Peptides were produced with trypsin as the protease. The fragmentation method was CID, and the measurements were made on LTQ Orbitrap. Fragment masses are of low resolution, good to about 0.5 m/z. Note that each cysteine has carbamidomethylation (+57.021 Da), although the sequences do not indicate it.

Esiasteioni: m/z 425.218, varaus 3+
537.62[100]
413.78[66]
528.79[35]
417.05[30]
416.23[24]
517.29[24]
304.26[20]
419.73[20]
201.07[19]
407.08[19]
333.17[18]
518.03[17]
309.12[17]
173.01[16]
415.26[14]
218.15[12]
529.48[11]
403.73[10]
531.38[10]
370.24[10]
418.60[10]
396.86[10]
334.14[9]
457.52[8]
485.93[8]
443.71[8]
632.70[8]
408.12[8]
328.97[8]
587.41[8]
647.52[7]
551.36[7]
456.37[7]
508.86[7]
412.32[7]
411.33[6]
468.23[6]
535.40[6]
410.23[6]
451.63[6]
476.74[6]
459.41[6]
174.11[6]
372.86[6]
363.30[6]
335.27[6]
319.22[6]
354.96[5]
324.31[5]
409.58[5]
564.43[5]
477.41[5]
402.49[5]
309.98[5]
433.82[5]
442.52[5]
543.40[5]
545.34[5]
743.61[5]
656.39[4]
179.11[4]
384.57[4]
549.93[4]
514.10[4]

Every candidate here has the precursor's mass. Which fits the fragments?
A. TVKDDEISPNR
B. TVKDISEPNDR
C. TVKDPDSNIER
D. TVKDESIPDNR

TVKDPDSNIER (C).

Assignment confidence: 99%
Assigned peaks:
y9^2: 537.62
y3: 417.05
y2: 304.26
b2: 201.07
a2: 173.01
y4: 531.38
b9^2: 485.93
b6: 656.39